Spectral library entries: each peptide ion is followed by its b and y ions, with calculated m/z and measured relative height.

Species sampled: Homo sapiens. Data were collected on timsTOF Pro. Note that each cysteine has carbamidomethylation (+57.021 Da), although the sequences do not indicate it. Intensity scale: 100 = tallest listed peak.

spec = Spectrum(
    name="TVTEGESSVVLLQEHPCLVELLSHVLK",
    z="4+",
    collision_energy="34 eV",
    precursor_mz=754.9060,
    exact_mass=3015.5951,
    msms={260.1969: (87, "y_2"), 302.1711: (58, "b_3"), 359.2653: (71, "y_3"), 431.2137: (31, "b_4"), 488.2351: (51, "b_5"), 496.3242: (7, "y_4"), 583.3562: (66, "y_5"), 617.2777: (38, "b_6"), 696.4403: (91, "y_6"), 704.3098: (48, "b_7"), 704.4050: (78, "y_12++"), 791.3417: (76, "b_8"), 809.5244: (42, "y_7"), 837.4558: (42, "y_14++"), 890.4102: (41, "b_9"), 901.4851: (67, "y_15++"), 933.9487: (73, "b_17++"), 938.5670: (53, "y_8"), 958.0271: (28, "y_16++"), 990.4908: (31, "b_18++"), 1014.5692: (78, "y_17++"), 1037.6354: (44, "y_9"), 1064.1034: (100, "y_18++"), 1104.5463: (38, "b_20++"), 1157.1536: (41, "y_20++"), 1200.6696: (43, "y_21++"), 1293.7017: (36, "y_23++"), 1407.8029: (49, "y_12")}
)

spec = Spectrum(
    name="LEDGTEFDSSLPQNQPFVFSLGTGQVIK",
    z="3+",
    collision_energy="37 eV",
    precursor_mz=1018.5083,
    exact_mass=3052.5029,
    msms={260.1969: (65, "y_2"), 415.1823: (47, "b_4"), 487.3239: (51, "y_4"), 516.2300: (38, "b_5"), 544.3453: (32, "y_5"), 645.2726: (60, "b_6"), 645.3930: (31, "y_6"), 696.8979: (86, "y_13++"), 702.4145: (81, "y_7"), 760.9272: (34, "y_14++"), 792.3410: (100, "b_7"), 815.4985: (88, "y_8"), 817.9487: (56, "y_15++"), 881.9780: (53, "y_16++"), 902.5306: (76, "y_9"), 907.3680: (58, "b_8"), 930.5043: (59, "y_17++"), 987.0464: (31, "y_18++"), 994.4000: (27, "b_9"), 1030.5624: (38, "y_19++"), 1049.5990: (52, "y_10"), 1081.4320: (19, "b_10"), 1131.5919: (23, "y_21++"), 1148.6674: (40, "y_11"), 1194.5161: (68, "b_11"), 1392.7886: (34, "y_13"), 1419.6274: (12, "b_13")}
)

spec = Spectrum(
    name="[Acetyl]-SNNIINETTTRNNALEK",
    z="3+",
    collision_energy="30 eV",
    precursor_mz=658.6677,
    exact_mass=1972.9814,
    msms={244.0928: (59, "b_2"), 358.1357: (100, "b_3"), 698.3468: (62, "b_6"), 808.9338: (65, "y_14++"), 865.9552: (86, "y_15++")}
)

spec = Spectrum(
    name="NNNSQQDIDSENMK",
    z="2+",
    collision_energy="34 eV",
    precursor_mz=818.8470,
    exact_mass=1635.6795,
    msms={343.1360: (68, "b_3"), 521.2388: (100, "y_4"), 686.2852: (93, "b_6"), 836.3818: (88, "y_7"), 1079.4674: (89, "y_9")}
)

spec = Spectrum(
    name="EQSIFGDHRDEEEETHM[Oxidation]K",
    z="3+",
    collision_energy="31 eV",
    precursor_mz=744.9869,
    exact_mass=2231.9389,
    msms={258.1085: (44, "b_2"), 294.1482: (22, "y_2"), 345.1405: (53, "b_3"), 431.2071: (31, "y_3"), 524.7162: (39, "y_8++"), 532.2548: (34, "y_4"), 660.2803: (35, "y_10++"), 662.3144: (69, "b_6"), 722.3104: (94, "b_12++"), 728.8097: (62, "y_11++"), 777.3414: (37, "b_7"), 786.8317: (40, "b_13++"), 790.3400: (48, "y_6"), 814.8339: (100, "y_13++"), 888.3681: (57, "y_14++"), 914.4003: (68, "b_8"), 919.3826: (12, "y_7"), 944.9102: (32, "y_15++"), 970.4063: (33, "b_16++"), 988.4261: (55, "y_16++"), 1043.9240: (29, "b_17++"), 1163.4521: (20, "y_9")}
)

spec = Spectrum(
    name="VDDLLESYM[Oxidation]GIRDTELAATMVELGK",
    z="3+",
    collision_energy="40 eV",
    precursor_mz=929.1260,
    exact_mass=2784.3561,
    msms={330.1296: (42, "b_3"), 443.2137: (43, "b_4"), 556.2977: (59, "b_5"), 676.3698: (53, "y_6"), 685.3403: (47, "b_6"), 767.4007: (64, "y_14++"), 777.4175: (50, "y_7"), 848.4546: (33, "y_8"), 852.4535: (52, "y_16++"), 877.4011: (47, "b_15++"), 919.4918: (39, "y_9"), 925.9712: (34, "y_17++"), 933.9431: (16, "b_16++"), 969.4617: (53, "b_17++"), 1007.5028: (78, "y_18++"), 1032.5758: (100, "y_10"), 1051.0188: (83, "y_19++"), 1055.5040: (34, "b_19++"), 1115.5402: (40, "y_20++"), 1161.6184: (11, "y_11"), 1172.0822: (59, "y_21++"), 1252.5765: (38, "b_11"), 1286.1377: (74, "y_23++"), 1343.6511: (34, "y_24++")}
)

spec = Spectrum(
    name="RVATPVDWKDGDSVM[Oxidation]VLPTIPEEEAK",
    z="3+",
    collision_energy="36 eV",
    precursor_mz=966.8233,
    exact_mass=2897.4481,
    msms={739.4097: (72, "b_7"), 886.9354: (100, "b_16++"), 923.4429: (76, "y_17++"), 943.4775: (78, "b_17++"), 1013.5150: (59, "y_9"), 1126.5990: (65, "y_10")}
)

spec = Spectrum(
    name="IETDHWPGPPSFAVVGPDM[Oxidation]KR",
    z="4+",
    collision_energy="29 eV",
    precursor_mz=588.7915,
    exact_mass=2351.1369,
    msms={283.1418: (66, "y_4++"), 409.7131: (93, "y_7++"), 596.2675: (83, "b_5"), 660.3425: (57, "y_12++"), 662.3290: (53, "y_5"), 719.3505: (100, "y_6"), 737.3796: (78, "y_14++"), 782.3468: (21, "b_6"), 785.9059: (40, "y_15++"), 818.4189: (66, "y_7"), 845.9149: (74, "b_16++"), 936.4210: (74, "b_8"), 1319.6776: (33, "y_12")}
)

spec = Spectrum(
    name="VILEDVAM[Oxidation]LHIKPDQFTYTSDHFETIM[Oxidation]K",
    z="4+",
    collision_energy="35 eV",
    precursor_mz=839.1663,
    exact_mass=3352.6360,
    msms={213.1598: (93, "b_2"), 294.1482: (62, "y_2"), 326.2438: (66, "b_3"), 407.2323: (29, "y_3"), 455.2864: (51, "b_4"), 461.2286: (51, "y_7++"), 569.3022: (77, "b_10++"), 637.3225: (39, "y_5"), 669.3818: (28, "b_6"), 694.3135: (31, "y_11++"), 784.3909: (100, "y_6"), 882.4009: (6, "y_14++"), 887.4543: (76, "b_8"), 939.9144: (97, "y_15++"), 988.4407: (84, "y_16++"), 1036.4768: (59, "y_8"), 1052.4883: (37, "y_17++"), 1123.5088: (31, "y_9"), 1387.6199: (42, "y_11")}
)

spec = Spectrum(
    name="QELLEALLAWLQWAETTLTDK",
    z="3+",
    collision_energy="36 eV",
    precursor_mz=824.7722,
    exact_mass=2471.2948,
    msms={363.1874: (36, "y_3"), 484.2766: (59, "b_4"), 577.3192: (30, "y_5"), 596.7958: (53, "y_10++"), 613.3192: (42, "b_5"), 653.3379: (100, "y_11++"), 678.3668: (42, "y_6"), 684.3563: (42, "b_6"), 781.8961: (40, "y_13++"), 797.4404: (43, "b_7"), 807.4094: (11, "y_7"), 878.4465: (37, "y_8"), 910.5244: (31, "b_8"), 981.5615: (27, "b_9"), 1064.5259: (27, "y_9"), 1167.6409: (29, "b_10"), 1192.5845: (25, "y_10")}
)

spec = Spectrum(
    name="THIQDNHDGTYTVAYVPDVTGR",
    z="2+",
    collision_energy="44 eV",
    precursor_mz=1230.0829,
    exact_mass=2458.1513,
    msms={239.1139: (73, "b_2"), 432.2565: (59, "y_4"), 595.2834: (56, "b_5"), 644.3362: (100, "y_6"), 743.4046: (89, "y_7"), 846.3853: (31, "b_7"), 977.5051: (60, "y_9")}
)